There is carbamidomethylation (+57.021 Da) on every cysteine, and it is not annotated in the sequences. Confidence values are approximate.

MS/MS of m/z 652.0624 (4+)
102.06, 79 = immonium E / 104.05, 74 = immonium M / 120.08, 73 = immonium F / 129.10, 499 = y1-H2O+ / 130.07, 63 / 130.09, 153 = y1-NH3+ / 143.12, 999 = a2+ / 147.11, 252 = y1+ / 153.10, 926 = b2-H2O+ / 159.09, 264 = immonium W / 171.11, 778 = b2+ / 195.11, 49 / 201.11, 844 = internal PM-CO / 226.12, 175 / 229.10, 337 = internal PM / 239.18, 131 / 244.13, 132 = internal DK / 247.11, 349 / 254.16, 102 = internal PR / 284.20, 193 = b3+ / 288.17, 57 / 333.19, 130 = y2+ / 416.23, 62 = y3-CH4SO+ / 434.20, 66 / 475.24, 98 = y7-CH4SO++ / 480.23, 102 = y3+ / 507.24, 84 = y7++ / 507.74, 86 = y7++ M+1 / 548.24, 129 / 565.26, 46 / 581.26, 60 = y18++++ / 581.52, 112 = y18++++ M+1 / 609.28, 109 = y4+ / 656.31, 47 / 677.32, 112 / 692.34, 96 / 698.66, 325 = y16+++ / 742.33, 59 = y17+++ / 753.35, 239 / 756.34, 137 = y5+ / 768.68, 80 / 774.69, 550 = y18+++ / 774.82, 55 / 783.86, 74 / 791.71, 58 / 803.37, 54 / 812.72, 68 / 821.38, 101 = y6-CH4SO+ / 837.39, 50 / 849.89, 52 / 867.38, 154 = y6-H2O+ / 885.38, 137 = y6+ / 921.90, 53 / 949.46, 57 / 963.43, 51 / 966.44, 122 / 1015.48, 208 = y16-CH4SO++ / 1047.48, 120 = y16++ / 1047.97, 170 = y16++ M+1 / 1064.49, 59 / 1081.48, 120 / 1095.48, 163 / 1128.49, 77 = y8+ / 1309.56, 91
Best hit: GLLPMPRPEEEEVDKEFEM(ox)WK (prob. 99%)
Modified residues: oxidation on M19
Chemical formula: C116H177N27O37S2
Monoisotopic mass: 2604.2240 Da
Precursor mass error: -1.3 ppm
Intensity explained: 76%
Bonds covered: 12 of 20
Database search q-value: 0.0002
Organism: Salmo salar

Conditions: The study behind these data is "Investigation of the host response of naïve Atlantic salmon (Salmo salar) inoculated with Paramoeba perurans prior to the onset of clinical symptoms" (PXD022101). The origin of the sample is Salmo salar. Sample details: material: blood serum. Protease: trypsin. Which instrument and fragmentation? Q Exactive and HCD.